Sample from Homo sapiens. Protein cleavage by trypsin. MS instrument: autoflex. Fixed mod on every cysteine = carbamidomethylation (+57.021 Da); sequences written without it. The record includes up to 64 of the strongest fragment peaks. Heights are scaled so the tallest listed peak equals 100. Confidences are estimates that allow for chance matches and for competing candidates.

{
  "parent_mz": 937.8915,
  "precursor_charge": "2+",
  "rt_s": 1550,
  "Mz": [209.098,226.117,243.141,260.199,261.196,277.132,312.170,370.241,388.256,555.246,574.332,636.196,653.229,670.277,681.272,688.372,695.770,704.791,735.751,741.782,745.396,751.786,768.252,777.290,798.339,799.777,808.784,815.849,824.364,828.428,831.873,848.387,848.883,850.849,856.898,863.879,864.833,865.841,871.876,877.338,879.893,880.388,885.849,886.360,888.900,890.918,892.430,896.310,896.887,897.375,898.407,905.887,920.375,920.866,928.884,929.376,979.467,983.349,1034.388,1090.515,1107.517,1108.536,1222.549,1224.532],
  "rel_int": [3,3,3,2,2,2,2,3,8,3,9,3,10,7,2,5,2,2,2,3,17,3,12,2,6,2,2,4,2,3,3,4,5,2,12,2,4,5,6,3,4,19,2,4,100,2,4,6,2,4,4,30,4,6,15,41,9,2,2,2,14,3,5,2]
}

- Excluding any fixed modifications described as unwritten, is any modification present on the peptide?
  Yes, the following: phosphorylation on S3 and oxidation on M9.

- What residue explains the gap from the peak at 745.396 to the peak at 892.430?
  Peak-to-peak difference 147.034; matches methionine (M) with oxidation, residue mass 147.035.

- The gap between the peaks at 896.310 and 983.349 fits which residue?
  Gap of 87.039 observed, consistent with residue mass 87.032 for serine (S).

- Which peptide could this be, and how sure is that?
  NKS(+79.97)NEDQSM(+15.99)GNWQIK, 99%

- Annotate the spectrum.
  260.199 y2, 388.256 y3, 574.332 y4, 688.372 y5, 745.396 y6, 892.430 y7, 979.467 y8, 1107.517 y9, 1222.549 y10, 243.141 b2, 653.229 b5, 768.252 b6, 896.310 b7, 983.349 b8, 864.833 b14^2, 370.241 y3-H2O, 828.428 y7-CH4SO, 831.873 y14-H3PO4^2, 226.117 b2-NH3, 312.170 b3-H3PO4, 555.246 b5-H3PO4, 636.196 b5-NH3, 670.277 b6-H3PO4, 798.339 b7-H3PO4, 735.751 b12-NH3^2, 799.777 b13-NH3^2, 815.849 b14-H3PO4^2, 888.900 prec-H3PO4^2, 905.887 prec-CH4SO^2, 928.884 prec-H2O^2, 929.376 prec-NH3^2